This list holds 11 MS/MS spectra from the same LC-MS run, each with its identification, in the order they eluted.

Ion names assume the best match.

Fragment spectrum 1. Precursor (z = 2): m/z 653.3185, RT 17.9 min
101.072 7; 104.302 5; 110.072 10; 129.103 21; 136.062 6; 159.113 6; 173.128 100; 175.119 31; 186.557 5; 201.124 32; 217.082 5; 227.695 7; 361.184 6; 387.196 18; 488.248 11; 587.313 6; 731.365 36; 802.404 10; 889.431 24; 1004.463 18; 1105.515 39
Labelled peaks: 173.128 (a2), 175.119 (y1), 201.124 (b2), 217.082 (int(TD)), 387.196 (y3), 488.248 (y4), 587.313 (y5), 731.365 (y7), 802.404 (y8), 889.431 (y9), 1004.463 (y10), 1105.515 (y11)
Putative peptide: TVTDSAGSVTPDR
Confidence: secure, 99%
Modified residues: none; Theoretical neutral mass: 1304.6208 Da; Mass error: +1.2 ppm; Share of listed intensity explained: 82%; Order not shown by the fragments: T1-V2, G7-S8, P11-D12

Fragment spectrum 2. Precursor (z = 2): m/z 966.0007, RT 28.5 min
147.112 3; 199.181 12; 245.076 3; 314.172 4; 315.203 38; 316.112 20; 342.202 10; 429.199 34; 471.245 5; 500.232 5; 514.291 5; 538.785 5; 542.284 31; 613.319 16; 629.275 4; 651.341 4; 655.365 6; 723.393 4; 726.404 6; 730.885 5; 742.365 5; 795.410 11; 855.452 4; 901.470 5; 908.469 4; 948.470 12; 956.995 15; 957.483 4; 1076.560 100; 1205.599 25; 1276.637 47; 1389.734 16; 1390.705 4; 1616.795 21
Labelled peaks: 147.112 (y1), 199.181 (a2), 245.076 (int(DE)), 314.172 (int(EAI)), 315.203 (y3), 316.112 (int(DEA)), 342.202 (b3), 429.199 (int(IDEA)), 471.245 (b4), 514.291 (a5), 538.785 (y11 2+), 542.284 (b5), 655.365 (b6), 723.393 (y6), 726.404 (b7), 730.885 (y15 2+), 795.410 (y16 2+), 855.452 (b8), 908.469 (y9), 956.995 (precursor-H2O 2+), 957.483 (precursor-NH3 2+), 1076.560 (y11), 1205.599 (y12), 1276.637 (y13), 1389.734 (y14), 1616.795 (b16)
Putative peptide: IIDEAIAEPAGGAHRDPAK
Confidence: secure, 99%
Modified residues: none; Theoretical neutral mass: 1929.9908 Da; Mass error: -2.1 ppm; Share of listed intensity explained: 89%; Order not shown by the fragments: I1-D3, P9-A10, G11-A13, H14-D16, P17-A18

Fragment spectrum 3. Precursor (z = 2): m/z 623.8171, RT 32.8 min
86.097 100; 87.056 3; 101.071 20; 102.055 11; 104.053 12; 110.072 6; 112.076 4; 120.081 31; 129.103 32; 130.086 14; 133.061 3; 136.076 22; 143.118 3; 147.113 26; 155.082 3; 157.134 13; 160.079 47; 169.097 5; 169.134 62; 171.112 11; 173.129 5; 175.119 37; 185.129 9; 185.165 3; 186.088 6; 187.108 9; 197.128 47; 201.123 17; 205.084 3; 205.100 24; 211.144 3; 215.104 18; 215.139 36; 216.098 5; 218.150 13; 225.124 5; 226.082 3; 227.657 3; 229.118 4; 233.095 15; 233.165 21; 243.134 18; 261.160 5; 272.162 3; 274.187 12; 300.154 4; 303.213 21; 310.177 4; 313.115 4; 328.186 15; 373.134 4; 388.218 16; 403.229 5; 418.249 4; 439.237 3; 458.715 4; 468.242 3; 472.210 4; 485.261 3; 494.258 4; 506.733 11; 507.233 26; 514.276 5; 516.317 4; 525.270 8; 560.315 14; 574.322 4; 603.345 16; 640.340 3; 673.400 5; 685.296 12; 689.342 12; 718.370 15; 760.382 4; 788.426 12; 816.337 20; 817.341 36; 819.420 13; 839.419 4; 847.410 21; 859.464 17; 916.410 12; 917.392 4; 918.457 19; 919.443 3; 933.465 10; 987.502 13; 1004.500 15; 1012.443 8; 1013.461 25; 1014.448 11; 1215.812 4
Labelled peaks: 86.097 (imm(L/I)), 87.056 (imm(N)), 102.055 (a1), 175.119 (y1), 215.139 (a2), 225.124 (b2-H2O), 243.134 (b2), 274.187 (y2), 403.229 (y3), 516.317 (y4), 603.345 (y5), 718.370 (y6), 819.420 (y7), 933.465 (y8), 1004.500 (y9)
Putative peptide: ELANTDSLEVR
Confidence: secure, 99%
Modified residues: none; Theoretical neutral mass: 1245.6201 Da; Mass error: -0.4 ppm; Share of listed intensity explained: 24%; Order not shown by the fragments: E1-L2
Probably mixed in: MTPVMC[Carbamidomethyl]GSAYK, 2+, precursor 622.78. Ions: 147.113 (y1), 233.095 (b2), 310.177 (y2), 468.242 (y4), 525.270 (y5), 685.296 (y6), 816.337 (y7)

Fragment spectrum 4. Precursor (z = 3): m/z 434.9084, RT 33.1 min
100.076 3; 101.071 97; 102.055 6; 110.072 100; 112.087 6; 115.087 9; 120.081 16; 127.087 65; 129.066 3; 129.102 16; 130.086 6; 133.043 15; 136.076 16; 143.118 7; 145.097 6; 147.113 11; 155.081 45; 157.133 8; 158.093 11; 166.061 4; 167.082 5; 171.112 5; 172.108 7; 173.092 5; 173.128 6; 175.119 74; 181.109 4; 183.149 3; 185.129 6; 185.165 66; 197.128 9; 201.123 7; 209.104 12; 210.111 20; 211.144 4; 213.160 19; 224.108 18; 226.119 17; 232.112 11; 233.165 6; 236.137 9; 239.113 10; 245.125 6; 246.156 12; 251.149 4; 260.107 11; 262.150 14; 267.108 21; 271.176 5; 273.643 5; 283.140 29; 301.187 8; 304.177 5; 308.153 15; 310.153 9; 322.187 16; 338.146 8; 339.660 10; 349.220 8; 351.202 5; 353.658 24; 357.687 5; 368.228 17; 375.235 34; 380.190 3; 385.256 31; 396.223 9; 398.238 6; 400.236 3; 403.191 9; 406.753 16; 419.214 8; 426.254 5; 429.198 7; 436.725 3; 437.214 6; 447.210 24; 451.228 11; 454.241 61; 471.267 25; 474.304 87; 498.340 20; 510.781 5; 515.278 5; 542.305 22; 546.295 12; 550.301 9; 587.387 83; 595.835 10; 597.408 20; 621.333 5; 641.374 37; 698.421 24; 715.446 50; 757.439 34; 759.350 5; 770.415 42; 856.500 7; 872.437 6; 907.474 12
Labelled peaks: 110.072 (imm(H)), 112.087 (imm(R-NH3)), 133.043 (imm(C(cam))), 158.093 (y1-NH3), 175.119 (y1), 181.109 (a2), 209.104 (b2), 224.108 (b4 2+), 271.176 (y2-NH3), 273.643 (b5 2+), 310.153 (b3), 353.658 (b6 2+), 368.228 (y3-NH3), 385.256 (y3), 403.191 (b7 2+), 419.214 (a4), 429.198 (b4-H2O), 447.210 (b4), 498.340 (y4), 597.408 (y5), 757.439 (y6), 856.500 (y7)
Putative peptide: HATHVC[Carbamidomethyl]VLPLR
Confidence: secure, 99%
Modified residues: carbamidomethylation on C6; Theoretical neutral mass: 1301.7027 Da; Mass error: +0.5 ppm; Share of listed intensity explained: 26%; Order not shown by the fragments: H1-A2, P9-L10

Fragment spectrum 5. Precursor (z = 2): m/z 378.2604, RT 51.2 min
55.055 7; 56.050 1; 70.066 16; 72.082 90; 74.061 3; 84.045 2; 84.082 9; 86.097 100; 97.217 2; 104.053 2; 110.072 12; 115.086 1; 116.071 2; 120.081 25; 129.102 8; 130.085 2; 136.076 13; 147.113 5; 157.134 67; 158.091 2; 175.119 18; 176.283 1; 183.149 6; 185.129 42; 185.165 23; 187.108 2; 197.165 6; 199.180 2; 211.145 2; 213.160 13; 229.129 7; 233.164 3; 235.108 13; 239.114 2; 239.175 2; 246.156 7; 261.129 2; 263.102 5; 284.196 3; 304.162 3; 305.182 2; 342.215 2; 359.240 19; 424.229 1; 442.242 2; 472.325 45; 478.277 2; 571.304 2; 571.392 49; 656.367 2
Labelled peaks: 72.082 (imm(V)), 86.097 (imm(L/I)), 157.134 (a2), 158.091 (y1-NH3), 175.119 (y1), 185.129 (b2), 185.165 (int(LV-CO)), 213.160 (int(LV)), 229.129 (y2-NH3), 246.156 (y2), 284.196 (b3), 342.215 (y3-NH3), 359.240 (y3), 472.325 (y4), 571.392 (y5)
Putative peptide: ALVLLAR
Confidence: secure, 98%
Modified residues: none; Theoretical neutral mass: 754.5065 Da; Mass error: -0.3 ppm; Share of listed intensity explained: 74%; Order not shown by the fragments: A1-L2

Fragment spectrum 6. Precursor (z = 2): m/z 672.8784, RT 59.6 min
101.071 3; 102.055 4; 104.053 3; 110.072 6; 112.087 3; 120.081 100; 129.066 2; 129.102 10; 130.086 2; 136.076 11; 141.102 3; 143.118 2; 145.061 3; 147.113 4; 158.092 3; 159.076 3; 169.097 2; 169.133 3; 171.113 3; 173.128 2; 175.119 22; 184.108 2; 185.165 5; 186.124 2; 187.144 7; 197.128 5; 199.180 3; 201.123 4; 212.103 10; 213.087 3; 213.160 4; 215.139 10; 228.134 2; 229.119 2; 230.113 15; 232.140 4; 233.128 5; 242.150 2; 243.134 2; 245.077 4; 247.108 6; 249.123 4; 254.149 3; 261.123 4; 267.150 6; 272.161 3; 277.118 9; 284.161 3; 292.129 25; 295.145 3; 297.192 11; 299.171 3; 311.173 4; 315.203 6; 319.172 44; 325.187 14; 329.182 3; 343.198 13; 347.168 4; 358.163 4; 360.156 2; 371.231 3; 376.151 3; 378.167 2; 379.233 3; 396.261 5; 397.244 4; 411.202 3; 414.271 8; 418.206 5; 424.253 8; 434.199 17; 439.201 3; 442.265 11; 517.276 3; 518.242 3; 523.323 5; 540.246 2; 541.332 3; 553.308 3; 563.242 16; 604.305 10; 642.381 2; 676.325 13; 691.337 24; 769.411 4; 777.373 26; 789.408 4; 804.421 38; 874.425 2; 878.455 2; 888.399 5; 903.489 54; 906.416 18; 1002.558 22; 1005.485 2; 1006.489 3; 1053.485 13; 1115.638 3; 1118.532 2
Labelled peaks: 101.071 (a2), 112.087 (imm(R-NH3)), 129.066 (b2), 158.092 (y1-NH3), 175.119 (y1), 212.103 (b3-H2O), 228.134 (int(VAG)), 230.113 (b3), 254.149 (int(GTL-H2O)), 272.161 (int(GTL)), 315.203 (a4), 325.187 (b4-H2O), 343.198 (b4), 347.168 (y3), 371.231 (int(GTLV)), 414.271 (a5), 418.206 (y4), 424.253 (b5-H2O), 442.265 (b5), 517.276 (y5), 523.323 (b6-H2O), 541.332 (b6), 604.305 (y6), 691.337 (y7), 804.421 (y8), 903.489 (y9), 1002.558 (y10), 1115.638 (y11)
Putative peptide: AGTLVVISSVAGDR
Confidence: secure, 99%
Modified residues: none; Theoretical neutral mass: 1343.7409 Da; Mass error: +1.0 ppm; Share of listed intensity explained: 37%; Order not shown by the fragments: A1-G2, G12-D13

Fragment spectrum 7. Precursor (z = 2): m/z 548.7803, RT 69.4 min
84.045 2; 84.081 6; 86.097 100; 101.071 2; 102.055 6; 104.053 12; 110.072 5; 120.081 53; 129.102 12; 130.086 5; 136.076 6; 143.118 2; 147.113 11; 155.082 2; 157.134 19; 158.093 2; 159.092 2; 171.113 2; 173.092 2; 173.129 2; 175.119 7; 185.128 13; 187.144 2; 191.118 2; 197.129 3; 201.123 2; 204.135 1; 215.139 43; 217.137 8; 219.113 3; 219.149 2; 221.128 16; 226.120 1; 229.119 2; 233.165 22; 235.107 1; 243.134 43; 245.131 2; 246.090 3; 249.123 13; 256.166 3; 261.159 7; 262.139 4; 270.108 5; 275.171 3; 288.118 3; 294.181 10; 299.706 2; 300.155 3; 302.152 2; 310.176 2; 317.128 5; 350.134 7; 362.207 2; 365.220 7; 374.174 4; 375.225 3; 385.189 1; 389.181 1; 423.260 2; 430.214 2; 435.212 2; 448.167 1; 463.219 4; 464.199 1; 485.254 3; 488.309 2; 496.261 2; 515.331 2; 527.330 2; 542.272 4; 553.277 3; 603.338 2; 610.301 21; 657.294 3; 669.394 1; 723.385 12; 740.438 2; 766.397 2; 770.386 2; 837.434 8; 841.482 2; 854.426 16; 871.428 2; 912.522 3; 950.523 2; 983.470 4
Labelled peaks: 84.045 (imm(E-H2O)), 84.081 (imm(K-NH3)), 86.097 (imm(L/I)), 102.055 (imm(E)), 104.053 (imm(M)), 120.081 (imm(F)), 129.102 (y1-H2O), 130.086 (y1-NH3), 143.118 (int(LG-CO)), 147.113 (y1), 171.113 (int(LG)), 191.118 (int(AF-CO)), 215.139 (a2), 217.137 (int(ML-CO)), 219.113 (int(AF)), 243.134 (b2), 245.131 (int(ML)), 246.090 (int(GGM)), 294.181 (y2), 302.152 (int(MLG)), 317.128 (int(GGMA)), 365.220 (y3), 374.174 (b3), 496.261 (y4), 553.277 (y5), 610.301 (y6), 723.385 (y7), 854.426 (y8), 983.470 (y9)
Putative peptide: LEMLGGMAFK
Confidence: secure, 99%
Modified residues: none; Theoretical neutral mass: 1095.5457 Da; Mass error: +0.3 ppm; Share of listed intensity explained: 64%; Order not shown by the fragments: none
Probably mixed in: RKLEVFTLDGYFR, 3+, precursor 548.64. Ions: 175.119 (y1), 485.254 (y3), 527.330 (b4), 542.272 (y4), 657.294 (y5), 770.386 (y6), 871.428 (y7)

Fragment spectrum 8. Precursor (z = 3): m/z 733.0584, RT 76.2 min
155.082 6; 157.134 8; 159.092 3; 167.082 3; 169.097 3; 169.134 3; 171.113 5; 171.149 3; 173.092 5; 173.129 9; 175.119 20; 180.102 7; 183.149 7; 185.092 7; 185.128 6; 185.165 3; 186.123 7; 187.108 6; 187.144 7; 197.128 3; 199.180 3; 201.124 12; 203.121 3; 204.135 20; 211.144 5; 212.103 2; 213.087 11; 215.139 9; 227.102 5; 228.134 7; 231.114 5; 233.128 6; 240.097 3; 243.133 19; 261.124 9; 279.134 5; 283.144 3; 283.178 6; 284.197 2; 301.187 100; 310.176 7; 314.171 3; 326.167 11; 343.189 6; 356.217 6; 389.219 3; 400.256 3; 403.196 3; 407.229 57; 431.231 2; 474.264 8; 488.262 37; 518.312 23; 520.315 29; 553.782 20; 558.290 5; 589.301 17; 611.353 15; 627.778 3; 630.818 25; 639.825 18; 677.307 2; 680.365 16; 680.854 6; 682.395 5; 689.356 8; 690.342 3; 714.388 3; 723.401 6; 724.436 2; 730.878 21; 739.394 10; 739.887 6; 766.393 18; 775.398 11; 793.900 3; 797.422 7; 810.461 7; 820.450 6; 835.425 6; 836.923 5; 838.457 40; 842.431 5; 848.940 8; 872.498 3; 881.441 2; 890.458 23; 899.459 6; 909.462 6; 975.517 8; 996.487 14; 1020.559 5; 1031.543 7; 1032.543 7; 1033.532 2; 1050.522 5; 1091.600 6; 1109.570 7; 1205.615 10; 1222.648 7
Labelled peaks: 155.082 (int(PG)), 159.092 (imm(W)), 169.134 (int(VP-CO)), 171.113 (int(AV)), 173.092 (int(AT)), 173.129 (int(TV-CO)), 186.123 (y2-H2O), 187.108 (y2-NH3), 197.128 (int(VP)), 201.124 (int(TV)), 204.135 (y2), 227.102 (int(PE)), 283.178 (y3-H2O), 301.187 (y3), 343.189 (b2), 400.256 (y4), 488.262 (b8 2+), 553.782 (b9 2+), 589.301 (b10 2+), 630.818 (b11-H2O 2+), 639.825 (b11 2+), 680.365 (y13 2+), 680.854 (b12-NH3 2+), 689.356 (b12 2+), 730.878 (b13-H2O 2+), 739.394 (b6), 739.887 (b13 2+), 766.393 (b14-H2O 2+), 775.398 (b14 2+), 810.461 (a7), 820.450 (y8), 838.457 (b7), 848.940 (b15 2+), 890.458 (b16-H2O 2+), 899.459 (b16 2+), 975.517 (b8), 1020.559 (y10), 1091.600 (y11), 1205.615 (y12-NH3), 1222.648 (y12)
Putative peptide: WRPEAVVHMATVTAFTVPGK
Confidence: secure, 99%
Modified residues: none; Theoretical neutral mass: 2196.1514 Da; Mass error: +0.9 ppm; Share of listed intensity explained: 55%; Order not shown by the fragments: W1-R2, P3-V6, G19-K20
Probably mixed in: ELIISGGFNVYPR, 2+, precursor 732.90. Ions: 175.119 (y1), 243.133 (b2), 356.217 (b3), 909.462 (y8), 996.487 (y9), 1109.570 (y10)

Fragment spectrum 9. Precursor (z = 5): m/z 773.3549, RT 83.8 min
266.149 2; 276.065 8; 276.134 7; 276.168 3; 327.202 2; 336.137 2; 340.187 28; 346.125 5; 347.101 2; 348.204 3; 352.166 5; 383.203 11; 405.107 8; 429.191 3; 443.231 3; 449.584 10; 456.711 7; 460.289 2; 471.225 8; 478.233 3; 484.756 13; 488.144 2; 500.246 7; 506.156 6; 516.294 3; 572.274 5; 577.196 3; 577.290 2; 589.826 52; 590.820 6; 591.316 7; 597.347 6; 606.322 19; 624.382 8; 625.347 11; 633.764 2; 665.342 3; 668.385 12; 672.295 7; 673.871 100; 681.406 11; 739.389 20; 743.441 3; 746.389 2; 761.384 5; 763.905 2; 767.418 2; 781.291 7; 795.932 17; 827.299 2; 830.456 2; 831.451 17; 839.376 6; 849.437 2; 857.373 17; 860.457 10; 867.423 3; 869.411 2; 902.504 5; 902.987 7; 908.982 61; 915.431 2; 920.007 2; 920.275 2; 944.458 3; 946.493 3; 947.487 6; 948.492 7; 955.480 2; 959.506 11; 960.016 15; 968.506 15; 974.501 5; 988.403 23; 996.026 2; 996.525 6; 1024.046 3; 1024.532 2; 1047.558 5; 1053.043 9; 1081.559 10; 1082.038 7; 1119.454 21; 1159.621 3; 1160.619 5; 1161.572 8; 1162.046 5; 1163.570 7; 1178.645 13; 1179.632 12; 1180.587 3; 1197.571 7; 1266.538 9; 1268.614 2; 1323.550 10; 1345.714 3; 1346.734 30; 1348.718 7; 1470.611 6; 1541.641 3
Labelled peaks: 266.149 (int(PAP)), 276.065 (int(C[Carbamidomethyl]D)), 276.134 (int(GFA)), 276.168 (y2), 336.137 (int(MFG)), 340.187 (int(PEL)), 346.125 (int(DET)), 347.101 (int(AC[Carbamidomethyl]D)), 348.204 (int(PIH)), 352.166 (int(FGF)), 405.107 (int(C[Carbamidomethyl]DE)), 429.191 (b9 2+), 449.584 (y12 3+), 460.289 (y4), 471.225 (int(PELM)), 484.756 (y8 2+), 500.246 (b5), 506.156 (int(C[Carbamidomethyl]DET)), 516.294 (int(PAPIH)), 589.826 (y10 2+), 597.347 (y5), 606.322 (y16 3+), 625.347 (y11 2+), 633.764 (b12 2+), 668.385 (y6), 672.295 (b7), 673.871 (y12 2+), 739.389 (y13 2+), 795.932 (y14 2+), 831.451 (y7), 839.376 (b9-H2O), 857.373 (b9), 860.457 (y15 2+), 908.982 (y16 2+), 915.431 (y24 3+), 959.506 (y17 2+), 960.016 (y17 2+ 13C), 968.506 (y8), 988.403 (b10), 1119.454 (b11), 1160.619 (y10-H2O), 1161.572 (y20 2+), 1178.645 (y10), 1266.538 (b12), 1323.550 (b13), 1346.734 (y12), 1470.611 (b14), 1541.641 (b15)
Putative peptide: KDQGAGDQGMMFGFAC[Carbamidomethyl]DETPELMPAPIHYAHAITR
Confidence: secure, 99%
Modified residues: carbamidomethylation on C16; Theoretical neutral mass: 3861.7372 Da; Mass error: +0.2 ppm; Share of listed intensity explained: 73%; Order not shown by the fragments: K1-A5, G6-D7, Q8-G9, C16-E18, P26-I27, A32-I33, T34-R35

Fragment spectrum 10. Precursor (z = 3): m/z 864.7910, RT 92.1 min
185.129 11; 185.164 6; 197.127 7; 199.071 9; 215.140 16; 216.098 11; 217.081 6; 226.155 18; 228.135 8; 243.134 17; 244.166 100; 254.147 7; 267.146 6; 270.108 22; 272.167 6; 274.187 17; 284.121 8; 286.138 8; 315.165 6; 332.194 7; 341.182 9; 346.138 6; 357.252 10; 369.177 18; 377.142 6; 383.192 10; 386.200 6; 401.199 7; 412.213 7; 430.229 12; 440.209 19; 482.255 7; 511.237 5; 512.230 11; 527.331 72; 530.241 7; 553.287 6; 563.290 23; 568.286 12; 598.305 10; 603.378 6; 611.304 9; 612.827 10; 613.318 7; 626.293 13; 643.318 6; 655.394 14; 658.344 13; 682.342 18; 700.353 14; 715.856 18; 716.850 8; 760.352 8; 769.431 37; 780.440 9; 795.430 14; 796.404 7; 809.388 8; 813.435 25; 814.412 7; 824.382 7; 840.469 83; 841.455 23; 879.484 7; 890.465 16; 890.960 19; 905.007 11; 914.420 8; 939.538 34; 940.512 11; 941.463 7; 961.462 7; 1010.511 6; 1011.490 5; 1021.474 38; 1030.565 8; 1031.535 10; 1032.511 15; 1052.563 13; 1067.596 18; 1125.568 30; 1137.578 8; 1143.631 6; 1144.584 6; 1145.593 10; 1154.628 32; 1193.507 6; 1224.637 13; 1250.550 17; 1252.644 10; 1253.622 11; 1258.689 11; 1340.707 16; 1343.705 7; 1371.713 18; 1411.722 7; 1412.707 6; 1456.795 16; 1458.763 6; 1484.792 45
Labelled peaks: 215.140 (a2), 243.134 (b2), 270.108 (int(PGD)), 274.187 (y2), 286.138 (int(DVA)), 315.165 (int(SQV)), 369.177 (int(PGDV)), 383.192 (b4-H2O), 401.199 (b4), 512.230 (b5-H2O), 527.331 (y5), 530.241 (b5), 626.293 (int(PGDVAW)), 655.394 (y6), 682.342 (b7-H2O), 700.353 (b7), 769.431 (y7), 795.430 (b8-H2O), 813.435 (b8), 840.469 (y8), 890.465 (y17 2+), 890.960 (y17 2+ 13C), 939.538 (y9), 1067.596 (y10), 1154.628 (y11), 1252.644 (b13), 1340.707 (y12)
Putative peptide: ELASELGLPGDVAWSQVANQPGVVR
Confidence: probable, 90%
Modified residues: none; Theoretical neutral mass: 2591.3344 Da; Mass error: +6.5 ppm; Share of listed intensity explained: 40%; Order not shown by the fragments: E1-L2, A3-S4, L6-G7, P9-A13, P21-V23, V24-R25

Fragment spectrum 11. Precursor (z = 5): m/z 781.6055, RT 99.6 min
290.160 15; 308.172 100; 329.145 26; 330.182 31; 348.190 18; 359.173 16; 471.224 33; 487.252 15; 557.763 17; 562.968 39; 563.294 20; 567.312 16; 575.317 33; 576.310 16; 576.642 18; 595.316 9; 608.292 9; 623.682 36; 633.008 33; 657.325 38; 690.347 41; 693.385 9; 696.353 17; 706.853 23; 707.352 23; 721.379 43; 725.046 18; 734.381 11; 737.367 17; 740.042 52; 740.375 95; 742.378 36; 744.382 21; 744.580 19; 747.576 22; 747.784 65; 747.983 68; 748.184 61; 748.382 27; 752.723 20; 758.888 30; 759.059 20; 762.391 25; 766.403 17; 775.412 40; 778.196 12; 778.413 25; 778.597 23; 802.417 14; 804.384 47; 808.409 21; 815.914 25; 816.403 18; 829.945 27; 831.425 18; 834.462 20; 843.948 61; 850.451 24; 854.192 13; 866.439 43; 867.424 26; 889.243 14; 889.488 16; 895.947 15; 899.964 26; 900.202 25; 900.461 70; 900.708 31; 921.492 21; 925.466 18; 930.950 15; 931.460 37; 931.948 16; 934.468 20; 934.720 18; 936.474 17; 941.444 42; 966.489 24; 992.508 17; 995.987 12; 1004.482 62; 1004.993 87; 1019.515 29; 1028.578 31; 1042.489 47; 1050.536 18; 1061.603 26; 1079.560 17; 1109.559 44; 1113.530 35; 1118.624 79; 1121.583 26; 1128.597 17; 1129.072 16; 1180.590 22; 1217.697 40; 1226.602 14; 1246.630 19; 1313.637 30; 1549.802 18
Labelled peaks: 290.160 (b3-H2O), 308.172 (b3), 471.224 (y8 2+), 487.252 (int(PLFE)), 562.968 (b15 3+), 575.317 (y5), 595.316 (b16 3+), 608.292 (b5), 633.008 (b17 3+), 657.325 (y12 2+), 690.347 (y6), 693.385 (a6), 706.853 (y13 2+), 707.352 (y13 2+ 13C), 721.379 (b6), 725.046 (b19 3+), 740.042 (y20 3+), 740.375 (y20 3+ 13C), 742.378 (y14 2+), 766.403 (b14-H2O 2+), 775.412 (b14 2+), 778.196 (precursor-NH3 5+), 804.384 (y7), 815.914 (y15 2+), 831.425 (b22 3+), 843.948 (b15 2+), 866.439 (y16 2+), 930.950 (y17 2+), 941.444 (y8), 995.987 (y18-NH3 2+), 1004.482 (y18 2+), 1042.489 (y9), 1109.559 (y20 2+), 1113.530 (y10), 1128.597 (b20-H2O 2+), 1129.072 (b20-NH3 2+), 1226.602 (y11), 1246.630 (b22 2+), 1313.637 (y12), 1549.802 (b14)
Putative peptide: VAHWNIKGPQFASLHPLFETFAVSLATHNDSIAER
Confidence: secure, 99%
Modified residues: none; Theoretical neutral mass: 3902.9856 Da; Mass error: +1.4 ppm; Share of listed intensity explained: 45%; Order not shown by the fragments: V1-H3, W4-N5, K7-L14, S31-R35

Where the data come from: The sample was taken from Myxococcus xanthus DK 1622. Conditions of this sample: strain: DK1622 derivative. The protease used was trypsin. Data acquired on Q Exactive.